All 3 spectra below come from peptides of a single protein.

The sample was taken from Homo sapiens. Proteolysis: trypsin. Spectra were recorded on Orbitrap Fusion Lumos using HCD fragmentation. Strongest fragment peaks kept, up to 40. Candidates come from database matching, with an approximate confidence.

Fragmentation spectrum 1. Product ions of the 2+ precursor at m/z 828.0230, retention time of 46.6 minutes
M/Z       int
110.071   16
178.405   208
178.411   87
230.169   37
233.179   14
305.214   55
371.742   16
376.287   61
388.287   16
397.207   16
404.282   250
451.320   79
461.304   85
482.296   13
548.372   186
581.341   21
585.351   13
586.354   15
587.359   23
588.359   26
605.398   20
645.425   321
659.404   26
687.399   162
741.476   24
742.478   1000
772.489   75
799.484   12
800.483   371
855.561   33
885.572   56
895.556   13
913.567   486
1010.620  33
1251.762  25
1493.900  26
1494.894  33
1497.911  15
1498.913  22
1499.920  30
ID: (tmtpro)-VGPELLPPPK(tmtpro) (prob. 0.99)
Annotation: tag ion = 305.214, a1 = 376.287, int(GPEL) = 397.207, b1 = 404.282, y1 = 451.320, b2 = 461.304, y2 = 548.372, y3 = 645.425, a4 = 659.404, b4 = 687.399, y4 = 742.478, a5 = 772.489, b5 = 800.483, y5 = 855.561, a6 = 885.572, b6-H2O = 895.556, b6 = 913.567, b7 = 1010.620, y9 = 1251.762

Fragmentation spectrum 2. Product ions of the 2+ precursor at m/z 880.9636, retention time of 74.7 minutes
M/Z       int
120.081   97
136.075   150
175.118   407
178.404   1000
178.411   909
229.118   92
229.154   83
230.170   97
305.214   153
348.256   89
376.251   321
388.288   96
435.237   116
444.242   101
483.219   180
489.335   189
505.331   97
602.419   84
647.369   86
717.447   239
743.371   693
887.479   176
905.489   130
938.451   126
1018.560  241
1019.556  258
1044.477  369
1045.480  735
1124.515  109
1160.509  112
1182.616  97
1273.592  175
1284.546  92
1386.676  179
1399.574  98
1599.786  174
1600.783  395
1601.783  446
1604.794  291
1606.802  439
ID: (tmtpro)-AILDWDYYIER (prob. 0.99)
Annotation: immonium Y = 136.075, y1 = 175.118, tag ion = 305.214, a1 = 348.256, b1 = 376.251, b2 = 489.335, b3 = 602.419, b4 = 717.447, y5 = 743.371, b6 = 1018.560, b6 isotope = 1019.556, y7 = 1044.477

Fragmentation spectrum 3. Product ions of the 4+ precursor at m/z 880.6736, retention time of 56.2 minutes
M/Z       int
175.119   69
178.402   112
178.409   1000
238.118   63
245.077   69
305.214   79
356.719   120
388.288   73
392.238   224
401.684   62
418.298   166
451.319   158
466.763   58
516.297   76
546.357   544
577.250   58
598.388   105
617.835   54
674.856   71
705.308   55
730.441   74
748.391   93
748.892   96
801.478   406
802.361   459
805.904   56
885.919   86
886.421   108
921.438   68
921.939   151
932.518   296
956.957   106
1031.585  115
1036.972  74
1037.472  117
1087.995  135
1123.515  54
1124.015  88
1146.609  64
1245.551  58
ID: (tmtpro)-LQPSAMVDEATC(cam)AAC(cam)DFNK(tmtpro)PGANC(cam)QR (prob. 0.99)
Annotation: y1 = 175.119, int(DE) = 245.077, tag ion = 305.214, y7++ = 401.684, b1 = 418.298, b2 = 546.357, y4 = 577.250, y8++ = 617.835, y9++ = 674.856, y6 = 705.308, b4 = 730.441, y10++ = 748.391, y10++ isotope = 748.892, b5 = 801.478, y7 = 802.361, y11++ = 805.904, y12++ = 885.919, y12++ isotope = 886.421, y13++ = 921.438, b6 = 932.518, y14++ = 956.957, b7 = 1031.585, y15++ = 1036.972, y15++ isotope = 1037.472, b8 = 1146.609

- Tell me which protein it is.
  DNA polymerase epsilon catalytic subunit A (POLE, Q07864).